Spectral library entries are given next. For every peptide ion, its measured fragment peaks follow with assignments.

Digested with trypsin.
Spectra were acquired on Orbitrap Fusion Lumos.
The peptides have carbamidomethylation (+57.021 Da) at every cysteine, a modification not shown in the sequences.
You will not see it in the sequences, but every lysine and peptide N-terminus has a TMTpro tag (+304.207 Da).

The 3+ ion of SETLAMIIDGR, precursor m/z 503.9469
149.045 7
158.092 5 y1-NH3
167.055 14
175.090 6 int. AM-CO
199.180 5
203.085 5 int. AM
215.113 8 y2-NH3
217.136 13
226.817 45
226.833 9
232.140 72 y2
281.051 6
282.051 6
299.061 34
300.061 39
302.667 7
330.140 9 y3-NH3
344.976 8
345.975 12
347.167 27 y3
359.028 4
359.208 5
360.028 12
392.246 11 b1
415.036 4
416.036 22
425.218 2
443.224 6 y4-NH3
447.286 3
451.322 3
460.250 64 y4
493.296 5 a2
521.288 36 b2
521.337 3
548.337 7
573.334 58 y5
578.310 7
594.343 12 a3
603.323 3
604.325 50 b3-H2O
621.338 4
622.336 100 b3
661.421 8
662.422 10
691.392 4
704.374 50 y6
707.423 13 a4
717.412 7 b4-H2O
735.418 42 b4
761.490 6
775.411 32 y7
778.461 5 a5
805.455 3
806.456 54 b5
862.704 3
888.492 3 y8
937.498 9 b6
1155.990 3
1258.572 3
Certainty: 99%